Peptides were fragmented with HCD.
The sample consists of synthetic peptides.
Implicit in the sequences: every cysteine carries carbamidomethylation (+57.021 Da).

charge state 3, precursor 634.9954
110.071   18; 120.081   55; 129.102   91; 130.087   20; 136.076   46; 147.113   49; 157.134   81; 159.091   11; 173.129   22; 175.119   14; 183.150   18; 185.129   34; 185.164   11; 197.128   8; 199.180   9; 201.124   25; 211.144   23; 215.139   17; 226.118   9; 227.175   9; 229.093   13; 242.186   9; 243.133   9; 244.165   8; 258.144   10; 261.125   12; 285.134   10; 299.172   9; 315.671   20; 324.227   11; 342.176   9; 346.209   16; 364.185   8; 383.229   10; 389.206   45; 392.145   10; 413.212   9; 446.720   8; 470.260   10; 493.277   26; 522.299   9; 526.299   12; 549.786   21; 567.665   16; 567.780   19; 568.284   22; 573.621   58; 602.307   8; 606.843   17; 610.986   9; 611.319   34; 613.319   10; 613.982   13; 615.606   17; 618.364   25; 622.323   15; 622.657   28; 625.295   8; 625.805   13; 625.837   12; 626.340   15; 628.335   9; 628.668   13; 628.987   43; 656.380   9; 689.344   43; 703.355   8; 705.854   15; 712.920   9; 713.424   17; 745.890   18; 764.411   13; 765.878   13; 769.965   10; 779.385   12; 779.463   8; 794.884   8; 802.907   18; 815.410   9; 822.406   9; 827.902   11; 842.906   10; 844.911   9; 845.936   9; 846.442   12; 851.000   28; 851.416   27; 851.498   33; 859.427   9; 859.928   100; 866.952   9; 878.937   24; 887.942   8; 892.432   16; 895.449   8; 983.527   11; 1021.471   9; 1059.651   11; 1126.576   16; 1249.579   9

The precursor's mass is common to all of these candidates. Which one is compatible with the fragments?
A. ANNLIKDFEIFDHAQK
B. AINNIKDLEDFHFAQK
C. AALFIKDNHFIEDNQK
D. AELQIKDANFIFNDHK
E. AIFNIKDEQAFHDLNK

Candidate B. Tally of matched b and y ions: 11 for A, 23 for B, 2 for C, 3 for D and 4 for E.

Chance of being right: 99%
Interpreted peaks: y1 = 147.113; y3 = 346.209; y4 = 493.277; y5(2+) = 315.671; y6(2+) = 389.206; y7 = 892.432; y7(2+) = 446.720; y8 = 1021.471; y9(2+) = 567.780; y10 = 1249.579; y10(2+) = 625.295; y11(2+) = 689.344; y12(2+) = 745.890; y13(2+) = 802.907; y14(2+) = 859.928; y14(3+) = 573.621; y15(3+) = 611.319; b2 = 185.129; b3 = 299.172; b4 = 413.212; b5 = 526.299; b10 = 1126.576; b12(2+) = 705.854; b13(2+) = 779.385; b15(2+) = 878.937; y1-H2O = 129.102; y1-NH3 = 130.087; y2-NH3 = 258.144; y14-NH3(2+) = 851.416; a2 = 157.134; parent-H2O(3+) = 628.987; LE-CO internal = 215.139; NN internal = 229.093; IK internal = 242.186; LE internal = 243.133; FH internal = 285.134; INN internal = 342.176; EDF internal = 392.145; imm H = 110.071; imm F = 120.081; y9(2+)+i = 568.284